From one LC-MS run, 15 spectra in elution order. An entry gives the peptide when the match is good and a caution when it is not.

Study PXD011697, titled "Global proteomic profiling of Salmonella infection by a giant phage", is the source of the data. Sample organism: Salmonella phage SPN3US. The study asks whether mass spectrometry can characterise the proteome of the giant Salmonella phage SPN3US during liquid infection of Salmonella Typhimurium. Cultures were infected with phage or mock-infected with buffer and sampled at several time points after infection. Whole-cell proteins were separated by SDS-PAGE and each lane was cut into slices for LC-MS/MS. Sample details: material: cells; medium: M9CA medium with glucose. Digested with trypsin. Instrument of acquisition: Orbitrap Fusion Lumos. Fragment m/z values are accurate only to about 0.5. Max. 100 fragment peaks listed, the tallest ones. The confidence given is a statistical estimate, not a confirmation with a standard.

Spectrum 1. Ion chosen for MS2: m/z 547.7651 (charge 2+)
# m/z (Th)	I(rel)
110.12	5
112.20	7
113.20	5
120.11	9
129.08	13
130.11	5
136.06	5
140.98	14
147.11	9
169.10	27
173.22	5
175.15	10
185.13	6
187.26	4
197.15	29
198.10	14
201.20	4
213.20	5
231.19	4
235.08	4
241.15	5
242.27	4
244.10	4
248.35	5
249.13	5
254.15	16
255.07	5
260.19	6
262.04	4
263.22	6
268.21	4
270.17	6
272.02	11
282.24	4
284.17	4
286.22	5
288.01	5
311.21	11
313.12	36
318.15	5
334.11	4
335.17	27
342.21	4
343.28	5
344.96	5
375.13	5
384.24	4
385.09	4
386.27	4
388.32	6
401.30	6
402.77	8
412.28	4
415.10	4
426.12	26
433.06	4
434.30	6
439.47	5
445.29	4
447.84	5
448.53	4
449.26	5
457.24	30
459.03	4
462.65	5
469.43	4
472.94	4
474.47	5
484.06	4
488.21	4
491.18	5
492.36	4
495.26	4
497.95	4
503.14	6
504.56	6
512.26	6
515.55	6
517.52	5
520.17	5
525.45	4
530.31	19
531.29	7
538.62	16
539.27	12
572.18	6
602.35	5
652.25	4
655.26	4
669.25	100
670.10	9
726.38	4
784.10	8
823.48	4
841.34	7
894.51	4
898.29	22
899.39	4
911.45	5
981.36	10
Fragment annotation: no assignments
Call: none found

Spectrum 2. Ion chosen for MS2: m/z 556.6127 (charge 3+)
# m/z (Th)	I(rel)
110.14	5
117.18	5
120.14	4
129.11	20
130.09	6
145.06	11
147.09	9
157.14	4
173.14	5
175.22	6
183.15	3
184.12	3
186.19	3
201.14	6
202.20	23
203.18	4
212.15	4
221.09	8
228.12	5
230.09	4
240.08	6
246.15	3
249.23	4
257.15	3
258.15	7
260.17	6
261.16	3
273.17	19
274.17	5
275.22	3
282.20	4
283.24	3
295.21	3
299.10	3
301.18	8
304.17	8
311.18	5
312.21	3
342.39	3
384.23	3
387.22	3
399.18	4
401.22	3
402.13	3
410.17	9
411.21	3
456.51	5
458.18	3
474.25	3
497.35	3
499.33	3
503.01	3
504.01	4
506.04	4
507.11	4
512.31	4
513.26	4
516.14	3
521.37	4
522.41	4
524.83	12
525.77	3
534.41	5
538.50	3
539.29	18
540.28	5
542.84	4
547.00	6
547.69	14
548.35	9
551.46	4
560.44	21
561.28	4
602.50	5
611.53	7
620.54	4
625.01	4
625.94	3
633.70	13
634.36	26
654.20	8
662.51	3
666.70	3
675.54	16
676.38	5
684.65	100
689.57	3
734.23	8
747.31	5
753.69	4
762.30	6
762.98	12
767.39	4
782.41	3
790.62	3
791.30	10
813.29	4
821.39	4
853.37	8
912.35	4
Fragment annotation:
- 147.09: y1
- 499.33: y4
- 821.39: y7
- 524.83: y9++
- 560.44: y10++
- 633.70: y11++
- 684.65: y12++
- 734.23: y13++
- 791.30: y15++
- 145.06: b2
- 202.20: b3
- 301.18: b4
- 402.13: b5
- 129.11: y1-H2O
- 675.54: y12-H2O++
- 273.17: a4
- 110.14: immonium H
- 120.14: immonium F
Call: SGGVTFAARPQD(-18.01)HSQK
Conf.: 0.80
Alternatives: none found

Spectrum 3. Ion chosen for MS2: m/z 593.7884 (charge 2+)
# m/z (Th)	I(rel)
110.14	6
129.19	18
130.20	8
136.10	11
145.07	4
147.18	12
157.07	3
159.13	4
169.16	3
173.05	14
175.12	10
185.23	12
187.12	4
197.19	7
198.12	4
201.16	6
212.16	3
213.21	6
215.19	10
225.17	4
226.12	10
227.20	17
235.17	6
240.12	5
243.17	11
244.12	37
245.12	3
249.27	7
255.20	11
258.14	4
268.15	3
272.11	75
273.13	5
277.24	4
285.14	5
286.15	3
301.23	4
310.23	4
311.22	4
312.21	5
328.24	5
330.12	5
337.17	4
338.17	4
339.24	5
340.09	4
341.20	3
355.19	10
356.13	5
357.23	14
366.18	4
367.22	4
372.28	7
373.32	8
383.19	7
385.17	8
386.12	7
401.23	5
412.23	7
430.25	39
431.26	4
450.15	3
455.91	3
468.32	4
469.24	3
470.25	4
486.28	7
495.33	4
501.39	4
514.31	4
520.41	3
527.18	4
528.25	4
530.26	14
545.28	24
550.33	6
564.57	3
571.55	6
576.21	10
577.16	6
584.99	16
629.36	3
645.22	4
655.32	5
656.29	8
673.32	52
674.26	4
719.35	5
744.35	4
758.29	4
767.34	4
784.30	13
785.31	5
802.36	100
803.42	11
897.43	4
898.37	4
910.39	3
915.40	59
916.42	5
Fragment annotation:
- 175.12: y1
- 373.32: y3
- 430.25: y4
- 545.28: y5
- 673.32: y6
- 802.36: y7
- 915.40: y8
- 173.05: b2
- 385.17: b4
- 514.31: b5
- 157.07: y1-H2O
- 355.19: y3-H2O
- 412.23: y4-H2O
- 528.25: y5-NH3
- 655.32: y6-H2O
- 656.29: y6-NH3
- 784.30: y7-H2O
- 367.22: b4-H2O
- 145.07: a2
- 244.12: a3
- 357.23: a4
- 255.20: y2-NH3 or b3-NH3
- 272.11: b3 or y2
- 584.99: prec-H2O++
- 431.26: y4 iso1
- 674.26: y6 iso1
- 803.42: y7 iso1
- 916.42: y8 iso1
Call: N(+0.98)GVIEQDGTPR
Conf.: 0.99
Alternatives: none found

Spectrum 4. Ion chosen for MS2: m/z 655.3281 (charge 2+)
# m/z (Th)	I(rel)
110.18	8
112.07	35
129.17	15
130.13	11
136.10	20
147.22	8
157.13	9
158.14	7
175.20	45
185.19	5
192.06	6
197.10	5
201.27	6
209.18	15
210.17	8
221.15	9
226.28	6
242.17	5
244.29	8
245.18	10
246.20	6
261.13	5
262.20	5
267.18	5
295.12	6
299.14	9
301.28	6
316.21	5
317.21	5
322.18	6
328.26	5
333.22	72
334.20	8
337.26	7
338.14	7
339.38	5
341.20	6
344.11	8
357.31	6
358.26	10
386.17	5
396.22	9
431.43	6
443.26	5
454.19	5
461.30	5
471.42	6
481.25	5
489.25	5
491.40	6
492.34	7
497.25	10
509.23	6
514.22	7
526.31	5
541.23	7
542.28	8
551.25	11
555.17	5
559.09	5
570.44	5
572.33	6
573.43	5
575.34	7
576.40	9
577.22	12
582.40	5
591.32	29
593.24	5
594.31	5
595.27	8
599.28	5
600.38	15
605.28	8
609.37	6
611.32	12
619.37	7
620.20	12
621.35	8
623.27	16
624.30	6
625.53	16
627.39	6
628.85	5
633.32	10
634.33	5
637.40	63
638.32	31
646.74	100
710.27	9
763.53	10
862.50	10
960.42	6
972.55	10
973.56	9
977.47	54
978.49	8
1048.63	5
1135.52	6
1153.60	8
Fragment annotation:
- 175.20: y1
- 262.20: y2
- 333.22: y3
- 710.27: y6
- 1153.60: y11
- 471.42: b5
- 600.38: b6
- 763.53: b7
- 862.50: b8
- 977.47: b9
- 1048.63: b10
- 157.13: y1-H2O
- 244.29: y2-H2O
- 245.18: y2-NH3
- 316.21: y3-NH3
- 197.10: b2-NH3
- 582.40: b6-H2O
- 960.42: b9-NH3
- 129.17: a1
- 443.26: a5
- 572.33: a6
- 646.74: prec-H2O++
- 136.10: immonium Y
- 978.49: b9 iso1
Call: RGGTVQ(+0.98)YVDASR
Conf.: 0.98
Alternatives: none found

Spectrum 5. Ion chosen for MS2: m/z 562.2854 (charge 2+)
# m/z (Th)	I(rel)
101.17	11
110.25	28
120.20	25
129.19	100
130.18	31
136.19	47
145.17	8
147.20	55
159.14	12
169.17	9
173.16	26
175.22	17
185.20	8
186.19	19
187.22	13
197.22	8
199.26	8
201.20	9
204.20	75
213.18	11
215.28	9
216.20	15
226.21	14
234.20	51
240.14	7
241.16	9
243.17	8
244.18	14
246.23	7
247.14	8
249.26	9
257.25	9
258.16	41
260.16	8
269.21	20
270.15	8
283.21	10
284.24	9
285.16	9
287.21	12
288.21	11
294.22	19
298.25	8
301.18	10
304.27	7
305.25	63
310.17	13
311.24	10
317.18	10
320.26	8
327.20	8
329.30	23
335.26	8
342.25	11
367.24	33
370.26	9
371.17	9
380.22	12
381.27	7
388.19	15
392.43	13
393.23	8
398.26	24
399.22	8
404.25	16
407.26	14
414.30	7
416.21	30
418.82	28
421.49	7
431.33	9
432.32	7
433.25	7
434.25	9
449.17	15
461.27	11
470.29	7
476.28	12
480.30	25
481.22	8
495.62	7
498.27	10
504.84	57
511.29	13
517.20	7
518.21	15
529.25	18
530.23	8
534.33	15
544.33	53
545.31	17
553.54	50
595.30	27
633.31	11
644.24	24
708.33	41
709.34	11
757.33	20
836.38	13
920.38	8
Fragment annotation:
- 147.20: y1
- 204.20: y2
- 367.24: y3
- 480.30: y4
- 595.30: y5
- 298.25: y5++
- 708.33: y6
- 836.38: y7
- 418.82: y7++
- 504.84: y9++
- 173.16: b2
- 416.21: b4
- 529.25: b5
- 644.24: b6
- 757.33: b7
- 920.38: b8
- 129.19: y1-H2O
- 186.19: y2-H2O
- 398.26: b4-H2O
- 511.29: b5-H2O
- 145.17: a2
- 260.16: a3
- 388.19: a4
- 553.54: prec-H2O++
- 136.19: immonium Y
- 481.22: y4 iso1
- 530.23: b5 iso1
- 709.34: y6 iso1
Call: DGN(+0.98)KLDLYGK
Conf.: 0.99
Alternatives: none found

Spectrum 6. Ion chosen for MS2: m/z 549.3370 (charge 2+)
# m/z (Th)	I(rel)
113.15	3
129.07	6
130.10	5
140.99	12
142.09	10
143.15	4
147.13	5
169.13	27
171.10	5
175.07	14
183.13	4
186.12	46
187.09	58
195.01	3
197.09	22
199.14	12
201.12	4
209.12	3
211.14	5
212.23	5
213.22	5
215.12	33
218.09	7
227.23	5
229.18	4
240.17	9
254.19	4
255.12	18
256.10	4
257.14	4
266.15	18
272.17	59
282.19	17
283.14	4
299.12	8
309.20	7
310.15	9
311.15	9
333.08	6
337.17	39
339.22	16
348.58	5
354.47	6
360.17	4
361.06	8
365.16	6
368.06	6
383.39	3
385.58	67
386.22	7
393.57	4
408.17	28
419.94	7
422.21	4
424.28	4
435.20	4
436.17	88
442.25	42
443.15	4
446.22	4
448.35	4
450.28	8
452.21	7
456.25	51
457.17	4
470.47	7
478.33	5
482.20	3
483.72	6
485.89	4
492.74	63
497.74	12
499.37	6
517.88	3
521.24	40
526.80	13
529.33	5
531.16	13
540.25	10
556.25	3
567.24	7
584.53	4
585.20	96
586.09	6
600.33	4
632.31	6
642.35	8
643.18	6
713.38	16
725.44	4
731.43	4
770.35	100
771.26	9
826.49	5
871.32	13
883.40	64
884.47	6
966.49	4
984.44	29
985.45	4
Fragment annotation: no assignments
Call: no peptide assigned

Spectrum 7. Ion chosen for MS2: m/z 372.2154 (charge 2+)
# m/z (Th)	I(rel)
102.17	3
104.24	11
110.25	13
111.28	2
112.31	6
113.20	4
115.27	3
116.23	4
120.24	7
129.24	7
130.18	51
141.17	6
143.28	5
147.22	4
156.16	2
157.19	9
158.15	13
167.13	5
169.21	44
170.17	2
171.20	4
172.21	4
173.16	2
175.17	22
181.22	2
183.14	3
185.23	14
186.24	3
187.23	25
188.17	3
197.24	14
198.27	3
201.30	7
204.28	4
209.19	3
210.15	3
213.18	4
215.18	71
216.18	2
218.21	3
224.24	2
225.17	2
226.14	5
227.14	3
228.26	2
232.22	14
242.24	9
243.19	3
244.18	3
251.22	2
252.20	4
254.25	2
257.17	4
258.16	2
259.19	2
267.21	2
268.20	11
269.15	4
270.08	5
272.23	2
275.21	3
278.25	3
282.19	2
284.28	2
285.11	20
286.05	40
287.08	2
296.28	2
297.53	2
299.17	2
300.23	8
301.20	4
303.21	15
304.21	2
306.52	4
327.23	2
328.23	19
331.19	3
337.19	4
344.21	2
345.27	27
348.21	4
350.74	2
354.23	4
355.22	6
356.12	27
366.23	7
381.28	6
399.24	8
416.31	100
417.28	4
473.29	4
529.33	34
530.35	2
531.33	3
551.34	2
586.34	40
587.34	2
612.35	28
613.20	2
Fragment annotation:
- 175.17: y1
- 232.22: y2
- 345.27: y3
- 416.31: y4
- 529.33: y5
- 586.34: y6
- 158.15: b1
- 215.18: b2
- 328.23: b3
- 399.24: b4
- 157.19: y1-H2O
- 197.24: b2-H2O
- 381.28: b4-H2O
- 551.34: b6-H2O
- 130.18: a1
- 187.23: a2
- 300.23: a3
- 104.24: immonium M
- 417.28: y4 iso1
- 530.35: y5 iso1
- 587.34: y6 iso1
Call: (+26.02)-MGLALGR
Conf.: 0.80
Alternatives: none found

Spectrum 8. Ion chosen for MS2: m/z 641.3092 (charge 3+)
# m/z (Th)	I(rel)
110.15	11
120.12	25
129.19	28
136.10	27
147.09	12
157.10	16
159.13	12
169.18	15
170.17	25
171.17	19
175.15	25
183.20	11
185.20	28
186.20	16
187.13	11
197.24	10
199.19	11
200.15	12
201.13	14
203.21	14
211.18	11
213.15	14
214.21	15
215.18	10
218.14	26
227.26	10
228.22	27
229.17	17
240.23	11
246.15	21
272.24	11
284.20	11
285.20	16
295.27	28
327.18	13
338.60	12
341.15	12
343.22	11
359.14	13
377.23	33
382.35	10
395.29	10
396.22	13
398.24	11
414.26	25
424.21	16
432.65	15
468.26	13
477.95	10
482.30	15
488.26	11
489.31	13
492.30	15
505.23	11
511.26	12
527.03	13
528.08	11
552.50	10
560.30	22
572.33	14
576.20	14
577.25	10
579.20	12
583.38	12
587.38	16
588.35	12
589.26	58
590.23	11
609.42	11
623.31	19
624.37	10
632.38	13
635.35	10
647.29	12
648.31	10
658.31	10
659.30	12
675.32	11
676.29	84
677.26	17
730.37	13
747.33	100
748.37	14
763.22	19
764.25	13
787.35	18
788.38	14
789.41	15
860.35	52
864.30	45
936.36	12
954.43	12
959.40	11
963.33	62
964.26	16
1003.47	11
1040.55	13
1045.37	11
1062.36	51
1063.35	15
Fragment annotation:
- 175.15: y1
- 377.23: y3
- 492.30: y4
- 589.26: y5
- 676.29: y6
- 747.33: y7
- 860.35: y8
- 959.40: y9
- 587.38: y11++
- 488.26: b4
- 864.30: b7
- 432.65: b7++
- 963.33: b8
- 482.30: b8++
- 1062.36: b9
- 157.10: y1-H2O
- 359.14: y3-H2O
- 200.15: a2
- 658.31: y6-H2O or b12-H2O++
- 120.12: immonium F
- 590.23: y5 iso1
- 677.26: y6 iso1
- 748.37: y7 iso1
- 964.26: b8 iso1
- 1063.35: b9 iso1
Call: (+42.01)-KGEMNFDVVIASPDAMR
Conf.: 0.30
Alternatives: none found

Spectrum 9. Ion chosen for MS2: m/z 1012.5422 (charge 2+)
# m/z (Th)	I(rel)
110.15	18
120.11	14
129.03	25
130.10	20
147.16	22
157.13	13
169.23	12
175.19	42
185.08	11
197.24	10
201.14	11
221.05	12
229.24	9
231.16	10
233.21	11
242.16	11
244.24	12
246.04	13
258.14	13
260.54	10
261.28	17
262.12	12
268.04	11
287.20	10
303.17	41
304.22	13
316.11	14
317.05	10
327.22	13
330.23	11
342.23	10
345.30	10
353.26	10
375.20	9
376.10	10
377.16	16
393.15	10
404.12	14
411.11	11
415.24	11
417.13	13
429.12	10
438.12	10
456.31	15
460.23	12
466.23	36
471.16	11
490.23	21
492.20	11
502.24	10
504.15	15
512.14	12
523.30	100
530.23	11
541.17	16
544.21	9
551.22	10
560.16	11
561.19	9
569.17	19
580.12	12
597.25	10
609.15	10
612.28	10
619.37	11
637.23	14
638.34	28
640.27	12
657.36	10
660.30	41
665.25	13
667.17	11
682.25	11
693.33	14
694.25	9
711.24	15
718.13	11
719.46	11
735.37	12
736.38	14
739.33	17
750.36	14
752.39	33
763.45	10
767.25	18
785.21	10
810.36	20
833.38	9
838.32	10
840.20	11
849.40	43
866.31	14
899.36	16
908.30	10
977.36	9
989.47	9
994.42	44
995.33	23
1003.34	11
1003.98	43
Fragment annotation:
- 175.19: y1
- 460.23: y3
- 660.30: y5
- 849.40: y15++
- 327.22: b3
- 456.31: b4
- 569.17: b5
- 640.27: b6
- 711.24: b7
- 810.36: b8
- 438.12: b4-H2O
- 551.22: b5-H2O
- 693.33: b7-H2O
- 541.17: a5
- 612.28: a6
Call: (+26.02)-KGDEIAAVVLQVDAERER
Conf.: 0.30
Alternatives: none found

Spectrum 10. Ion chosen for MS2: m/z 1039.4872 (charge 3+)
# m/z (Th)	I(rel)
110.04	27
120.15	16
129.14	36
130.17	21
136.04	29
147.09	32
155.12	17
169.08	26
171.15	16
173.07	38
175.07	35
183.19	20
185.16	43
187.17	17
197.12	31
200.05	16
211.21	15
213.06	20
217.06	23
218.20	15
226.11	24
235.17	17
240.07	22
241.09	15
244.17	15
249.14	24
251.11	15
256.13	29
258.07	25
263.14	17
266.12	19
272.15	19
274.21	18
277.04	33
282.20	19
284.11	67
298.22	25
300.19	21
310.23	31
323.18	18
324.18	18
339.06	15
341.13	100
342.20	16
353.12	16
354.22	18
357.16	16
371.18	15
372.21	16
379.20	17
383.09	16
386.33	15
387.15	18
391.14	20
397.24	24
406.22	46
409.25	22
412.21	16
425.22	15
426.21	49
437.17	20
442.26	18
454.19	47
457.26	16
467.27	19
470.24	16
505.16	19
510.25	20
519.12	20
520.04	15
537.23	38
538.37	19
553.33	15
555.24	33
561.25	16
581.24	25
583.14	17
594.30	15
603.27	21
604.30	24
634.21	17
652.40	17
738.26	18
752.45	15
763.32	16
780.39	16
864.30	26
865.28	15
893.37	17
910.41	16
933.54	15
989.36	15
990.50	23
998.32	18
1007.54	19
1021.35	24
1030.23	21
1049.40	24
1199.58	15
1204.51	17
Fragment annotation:
- 175.07: y1
- 406.22: y3
- 505.16: y4
- 634.21: y5
- 763.32: y6
- 864.30: y7
- 1049.40: y9
- 990.50: y18++
- 284.11: b2
- 341.13: b3
- 454.19: b4
- 555.24: b5
- 266.12: b2-H2O
- 437.17: b4-NH3
- 537.23: b5-H2O
- 256.13: a2
- 426.21: a4
- 865.28: y7 iso1
Call: (+26.02)-EQGLTPVLC(+57.02)IGETEAENEAGKTEEVC(+57.02)AR
Conf.: 0.90
Alternatives: none found

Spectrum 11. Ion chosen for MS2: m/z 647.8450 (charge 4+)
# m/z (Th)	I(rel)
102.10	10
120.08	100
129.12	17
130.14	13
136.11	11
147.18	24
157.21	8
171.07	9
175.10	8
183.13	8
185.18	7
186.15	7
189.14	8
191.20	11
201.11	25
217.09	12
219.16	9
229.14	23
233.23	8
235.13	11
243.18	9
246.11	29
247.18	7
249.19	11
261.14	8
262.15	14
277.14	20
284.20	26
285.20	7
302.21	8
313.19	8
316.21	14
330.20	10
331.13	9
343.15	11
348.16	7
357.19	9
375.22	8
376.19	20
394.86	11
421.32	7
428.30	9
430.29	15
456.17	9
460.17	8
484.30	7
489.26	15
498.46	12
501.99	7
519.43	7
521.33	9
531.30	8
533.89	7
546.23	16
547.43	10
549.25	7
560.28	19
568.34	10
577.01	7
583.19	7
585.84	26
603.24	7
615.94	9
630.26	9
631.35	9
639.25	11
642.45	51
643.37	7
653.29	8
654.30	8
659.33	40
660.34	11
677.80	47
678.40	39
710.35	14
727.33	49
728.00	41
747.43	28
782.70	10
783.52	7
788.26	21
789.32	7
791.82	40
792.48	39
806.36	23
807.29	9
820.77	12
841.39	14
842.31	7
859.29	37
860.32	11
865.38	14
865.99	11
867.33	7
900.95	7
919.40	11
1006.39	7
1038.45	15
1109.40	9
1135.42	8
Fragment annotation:
- 147.18: y1
- 246.11: y2
- 375.22: y3
- 521.33: y9++
- 585.84: y10++
- 642.45: y11++
- 677.80: y12++
- 727.33: y13++
- 791.82: y14++
- 865.38: y15++
- 900.95: y16++
- 546.23: b5
- 659.33: b6
- 788.26: b7
- 394.86: b7++
- 859.29: b8
- 430.29: b8++
- 1006.39: b9
- 1135.42: b10
- 568.34: b10++
- 653.29: b12++
- 129.12: y1-H2O
- 229.14: y2-NH3
- 357.19: y3-H2O
- 313.19: b3-NH3
- 841.39: b8-H2O
- 302.21: a3
- 330.20: b3 or b6++
- 120.08: immonium F
- 660.34: b6 iso1
- 789.32: b7 iso1
- 860.32: b8 iso1
Call: SGK(+57.02)SELEAFEVALENVRPTVEVK
Conf.: 0.70
Alternatives: none found

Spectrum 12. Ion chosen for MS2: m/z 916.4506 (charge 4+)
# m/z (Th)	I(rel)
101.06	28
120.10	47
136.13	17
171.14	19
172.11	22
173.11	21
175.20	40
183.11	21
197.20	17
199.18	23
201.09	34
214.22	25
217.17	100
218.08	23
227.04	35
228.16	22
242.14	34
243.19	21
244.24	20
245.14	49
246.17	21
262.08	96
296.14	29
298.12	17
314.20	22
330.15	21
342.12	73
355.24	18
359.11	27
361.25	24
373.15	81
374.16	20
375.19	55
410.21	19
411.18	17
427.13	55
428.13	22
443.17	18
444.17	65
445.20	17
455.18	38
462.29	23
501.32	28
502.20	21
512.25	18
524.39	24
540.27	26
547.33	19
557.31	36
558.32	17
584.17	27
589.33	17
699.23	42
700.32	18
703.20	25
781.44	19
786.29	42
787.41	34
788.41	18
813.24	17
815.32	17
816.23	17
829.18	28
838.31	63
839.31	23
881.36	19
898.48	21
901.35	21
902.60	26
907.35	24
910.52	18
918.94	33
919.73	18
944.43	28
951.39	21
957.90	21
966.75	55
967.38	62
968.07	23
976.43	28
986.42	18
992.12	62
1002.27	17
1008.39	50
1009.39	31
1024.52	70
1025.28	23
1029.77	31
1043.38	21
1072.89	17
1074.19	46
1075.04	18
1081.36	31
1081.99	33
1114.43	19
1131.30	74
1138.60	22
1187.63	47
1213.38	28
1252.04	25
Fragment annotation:
- 175.20: y1
- 361.25: y2
- 314.20: y4++
- 815.32: y6
- 944.43: y7
- 1043.38: y8
- 1114.43: y9
- 918.94: y16++
- 976.43: y17++
- 1081.99: y19++
- 1138.60: y20++
- 262.08: b2
- 375.19: b3
- 462.29: b4
- 444.17: b4-H2O
- 557.31: b5-H2O
- 120.10: immonium F
- 445.20: b4-H2O iso1
- 558.32: b5-H2O iso1
Call: FNLSILPEDIEDNPIDGQTHTVVAVETSHEWR as its M+1 isotope
Conf.: 0.98
Alternatives: none found

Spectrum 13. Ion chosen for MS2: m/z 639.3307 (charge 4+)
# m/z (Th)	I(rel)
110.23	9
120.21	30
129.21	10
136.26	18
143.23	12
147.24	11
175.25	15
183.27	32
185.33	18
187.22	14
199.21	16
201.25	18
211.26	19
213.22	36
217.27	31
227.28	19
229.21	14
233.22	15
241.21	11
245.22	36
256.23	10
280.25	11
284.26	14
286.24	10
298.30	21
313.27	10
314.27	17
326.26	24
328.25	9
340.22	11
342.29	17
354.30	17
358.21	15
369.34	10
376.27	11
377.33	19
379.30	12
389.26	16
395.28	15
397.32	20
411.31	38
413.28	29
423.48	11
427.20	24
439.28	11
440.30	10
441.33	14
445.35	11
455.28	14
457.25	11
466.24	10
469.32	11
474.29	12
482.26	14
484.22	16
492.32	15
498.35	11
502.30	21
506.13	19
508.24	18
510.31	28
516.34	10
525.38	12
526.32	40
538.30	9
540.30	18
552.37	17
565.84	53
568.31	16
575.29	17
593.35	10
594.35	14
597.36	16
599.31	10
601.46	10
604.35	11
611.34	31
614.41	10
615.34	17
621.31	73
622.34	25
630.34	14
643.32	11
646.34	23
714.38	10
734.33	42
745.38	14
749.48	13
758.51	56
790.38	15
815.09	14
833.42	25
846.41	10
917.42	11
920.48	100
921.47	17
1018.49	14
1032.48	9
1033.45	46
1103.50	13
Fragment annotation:
- 147.24: y1
- 284.26: y2
- 474.29: y3
- 575.29: y4
- 646.34: y5
- 745.38: y6
- 846.41: y7
- 917.42: y8
- 1032.48: y9
- 1103.50: y10
- 758.51: y14++
- 815.09: y15++
- 389.26: b4
- 502.30: b5
- 615.34: b6
- 714.38: b7
- 484.22: b5-H2O
- 597.36: b6-H2O
- 110.23: immonium H
Call: SSVDILVPDLPESVADATVATW(+3.99)HK
Conf.: 0.90
Alternatives: none found

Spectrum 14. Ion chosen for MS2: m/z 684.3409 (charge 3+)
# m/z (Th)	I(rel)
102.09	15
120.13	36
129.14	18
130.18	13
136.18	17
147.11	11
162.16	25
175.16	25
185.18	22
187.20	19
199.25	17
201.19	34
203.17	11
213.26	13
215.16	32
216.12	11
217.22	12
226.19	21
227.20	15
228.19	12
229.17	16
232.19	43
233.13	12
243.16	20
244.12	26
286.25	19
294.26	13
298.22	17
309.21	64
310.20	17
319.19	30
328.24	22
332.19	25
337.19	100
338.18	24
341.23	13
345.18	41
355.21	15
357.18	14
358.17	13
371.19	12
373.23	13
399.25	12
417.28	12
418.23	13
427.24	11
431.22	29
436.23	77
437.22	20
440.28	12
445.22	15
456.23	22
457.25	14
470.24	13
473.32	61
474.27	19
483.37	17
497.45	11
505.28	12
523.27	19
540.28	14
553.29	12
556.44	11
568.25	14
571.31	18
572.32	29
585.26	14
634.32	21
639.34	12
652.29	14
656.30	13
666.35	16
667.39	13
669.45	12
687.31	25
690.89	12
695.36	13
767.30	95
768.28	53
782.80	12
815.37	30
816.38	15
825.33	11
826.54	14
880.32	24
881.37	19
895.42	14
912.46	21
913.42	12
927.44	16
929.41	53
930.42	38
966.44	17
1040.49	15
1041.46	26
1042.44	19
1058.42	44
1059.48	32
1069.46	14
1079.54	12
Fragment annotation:
- 175.16: y1
- 232.19: y2
- 345.18: y3
- 473.32: y4
- 572.32: y5
- 815.37: y7
- 929.41: y8
- 1058.42: y9
- 337.19: b2
- 436.23: b3
- 523.27: b4
- 652.29: b5
- 767.30: b6
- 880.32: b7
- 497.45: b8++
- 418.23: b3-H2O
- 309.21: a2
- 456.23: y4-NH3 or y8-H2O++
- 120.13: immonium F
- 437.22: b3 iso1
- 474.27: y4 iso1
- 768.28: b6 iso1
- 816.38: y7 iso1
- 930.42: y8 iso1
- 1059.48: y9 iso1
Call: (+42.01)-FFVSEDIIENENVQLGR
Conf.: 0.85
Alternatives: none found

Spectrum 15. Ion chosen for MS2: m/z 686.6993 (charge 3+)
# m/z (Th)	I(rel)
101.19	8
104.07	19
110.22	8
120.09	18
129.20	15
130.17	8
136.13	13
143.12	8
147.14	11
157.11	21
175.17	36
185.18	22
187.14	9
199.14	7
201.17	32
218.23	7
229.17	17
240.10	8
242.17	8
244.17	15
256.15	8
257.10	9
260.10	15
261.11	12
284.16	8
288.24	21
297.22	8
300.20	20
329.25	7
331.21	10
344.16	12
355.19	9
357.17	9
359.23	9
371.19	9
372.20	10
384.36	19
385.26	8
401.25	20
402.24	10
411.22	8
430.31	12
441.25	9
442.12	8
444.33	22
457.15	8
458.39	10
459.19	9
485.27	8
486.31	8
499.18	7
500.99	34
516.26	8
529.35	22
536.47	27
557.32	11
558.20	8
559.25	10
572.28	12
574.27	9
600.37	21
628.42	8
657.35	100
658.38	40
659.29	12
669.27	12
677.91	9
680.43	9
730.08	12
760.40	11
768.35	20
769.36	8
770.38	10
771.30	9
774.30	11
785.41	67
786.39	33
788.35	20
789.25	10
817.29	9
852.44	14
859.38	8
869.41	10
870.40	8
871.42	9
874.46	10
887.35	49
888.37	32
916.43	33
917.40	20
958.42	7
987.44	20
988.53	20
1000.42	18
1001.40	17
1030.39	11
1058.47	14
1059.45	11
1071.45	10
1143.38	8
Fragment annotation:
- 175.17: y1
- 288.24: y2
- 401.25: y3
- 529.35: y4
- 600.37: y5
- 657.35: y6
- 329.25: y6++
- 785.41: y7
- 916.43: y8
- 987.44: y9
- 1058.47: y10
- 229.17: b2
- 557.32: b6
- 788.35: b8
- 887.35: b9
- 1000.42: b10
- 500.99: b10++
- 1071.45: b11
- 536.47: b11++
- 730.08: b15++
- 157.11: y1-H2O
- 768.35: y7-NH3
- 869.41: b9-H2O
- 628.42: b13-H2O++
- 859.38: a9
- 201.17: a2 or y3++
- 104.07: immonium M
- 658.38: y6 iso1
- 769.36: y7-NH3 iso1
- 786.39: y7 iso1
- 789.25: b8 iso1
- 888.37: b9 iso1
- 917.40: y8 iso1
- 1059.45: y10 iso1
Call: LN(+0.98)GSLAC(+57.02)AVIAAMQGAQIIR
Conf.: 0.98
Alternatives: none found